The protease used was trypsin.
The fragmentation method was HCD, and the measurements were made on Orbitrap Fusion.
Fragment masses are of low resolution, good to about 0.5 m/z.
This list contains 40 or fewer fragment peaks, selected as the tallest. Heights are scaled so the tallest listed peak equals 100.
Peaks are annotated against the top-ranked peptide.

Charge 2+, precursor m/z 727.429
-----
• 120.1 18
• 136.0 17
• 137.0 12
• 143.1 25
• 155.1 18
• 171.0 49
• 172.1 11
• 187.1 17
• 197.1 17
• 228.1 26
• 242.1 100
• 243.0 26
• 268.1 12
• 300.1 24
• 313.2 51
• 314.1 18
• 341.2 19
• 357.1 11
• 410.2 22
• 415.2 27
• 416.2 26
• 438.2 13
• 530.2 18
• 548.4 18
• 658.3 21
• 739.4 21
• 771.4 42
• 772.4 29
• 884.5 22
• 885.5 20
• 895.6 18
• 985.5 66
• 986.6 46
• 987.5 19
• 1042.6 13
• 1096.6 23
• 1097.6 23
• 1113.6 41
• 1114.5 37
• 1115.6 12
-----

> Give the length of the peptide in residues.
The peptide is 13 residues long.

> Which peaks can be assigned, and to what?
155.1 (y1), 268.1 (y2), 415.2 (y3), 530.2 (y4), 658.3 (y5), 771.4 (y6), 884.5 (y7), 985.5 (y8), 1113.6 (y9), 171.0 (b2), 242.1 (b3), 341.2 (b4), 1096.6 (y9-NH3), 548.4 (y9-H2O++), 143.1 (a2), 313.2 (a4), 120.1 (immonium F), 986.6 (y8 13C)

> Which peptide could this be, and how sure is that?
LGAVQTILQDFIK[Label:13C(6)15N(2)], 99%

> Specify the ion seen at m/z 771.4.
m/z 771.4, ion y6, the last 6 residues (LQDFIK), charge 1+.